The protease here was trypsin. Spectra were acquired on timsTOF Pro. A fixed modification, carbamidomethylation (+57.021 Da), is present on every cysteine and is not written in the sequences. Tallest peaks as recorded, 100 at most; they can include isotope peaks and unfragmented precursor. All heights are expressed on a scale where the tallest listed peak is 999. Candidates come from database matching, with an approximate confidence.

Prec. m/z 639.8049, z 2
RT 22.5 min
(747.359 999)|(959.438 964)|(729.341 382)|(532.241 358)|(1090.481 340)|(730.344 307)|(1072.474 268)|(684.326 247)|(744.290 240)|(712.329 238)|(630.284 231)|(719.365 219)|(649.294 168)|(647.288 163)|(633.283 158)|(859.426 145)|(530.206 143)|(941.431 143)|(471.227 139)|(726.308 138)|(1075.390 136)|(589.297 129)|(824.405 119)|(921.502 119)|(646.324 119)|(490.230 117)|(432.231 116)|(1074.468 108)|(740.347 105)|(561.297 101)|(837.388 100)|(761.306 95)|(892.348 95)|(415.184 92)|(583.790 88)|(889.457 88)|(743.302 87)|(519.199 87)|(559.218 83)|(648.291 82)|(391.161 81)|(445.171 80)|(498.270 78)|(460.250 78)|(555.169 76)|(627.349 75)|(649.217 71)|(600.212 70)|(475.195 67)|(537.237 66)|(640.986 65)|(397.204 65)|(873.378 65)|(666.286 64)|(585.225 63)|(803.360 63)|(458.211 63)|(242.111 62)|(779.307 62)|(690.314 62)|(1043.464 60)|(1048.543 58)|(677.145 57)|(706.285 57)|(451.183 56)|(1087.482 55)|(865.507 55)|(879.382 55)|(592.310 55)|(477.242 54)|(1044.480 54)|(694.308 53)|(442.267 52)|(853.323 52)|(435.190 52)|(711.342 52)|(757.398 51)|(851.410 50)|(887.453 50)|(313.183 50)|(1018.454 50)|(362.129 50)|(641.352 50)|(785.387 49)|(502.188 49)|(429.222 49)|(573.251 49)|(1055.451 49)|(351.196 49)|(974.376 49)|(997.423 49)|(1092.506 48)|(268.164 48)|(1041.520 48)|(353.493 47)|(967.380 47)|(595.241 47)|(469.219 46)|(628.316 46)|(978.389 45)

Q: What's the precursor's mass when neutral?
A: Evaluating 2 × (m/z − 1.00728) gives 1277.595 Da.

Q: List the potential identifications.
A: VVNFEGTPDMIG (prob. 99%)

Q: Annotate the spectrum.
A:
y4 435.190
y5 532.241
y6 633.283
y7 690.314
b3 313.183
b4 460.250
b5 589.297
b6 646.324
b7 747.359
b9 959.438
b10 1090.481
b6-H2O 628.316
b7-H2O 729.341
b9-H2O 941.431
b10-H2O 1072.474
a5 561.297
a7 719.365
int(NFE) 391.161
int(TPDM) 445.171
int(VNFE) 490.230
b7-H2O M+1 730.344

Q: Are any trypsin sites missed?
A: No.

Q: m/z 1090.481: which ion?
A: m/z 1090.481 is due to b10, that is, the first 10 residues (VVNFEGTPDM), charge 1+.

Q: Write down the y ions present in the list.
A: y4, y5, y6 and y7.

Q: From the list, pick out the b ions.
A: b3, b4, b5, b6, b7, b9 and b10.